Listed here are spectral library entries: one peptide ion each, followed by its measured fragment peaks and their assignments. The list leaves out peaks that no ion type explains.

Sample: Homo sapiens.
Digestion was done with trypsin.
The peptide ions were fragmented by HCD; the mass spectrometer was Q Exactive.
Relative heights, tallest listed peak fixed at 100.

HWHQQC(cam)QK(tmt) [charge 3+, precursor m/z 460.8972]
133.043	16	imm(C(cam))
159.092	15	imm(W)
230.170	73	tag ion
231.105	14	b3(2+)
266.125	14	HQ internal
289.096	3	QC(cam) internal
295.136	33	b4(2+)
296.151	30	a2
306.135	12	b2-18
324.146	92	b2
350.651	12	b5-17(2+)
376.276	100	y1
443.194	66	b3-18
452.204	14	WHQ internal
487.308	51	y2-17
504.334	43	y2
589.263	17	b4
647.339	5	y3-17
664.364	38	y3
775.397	17	y4-17
792.424	11	y4
903.457	12	y5-17
Est. probability: 0.99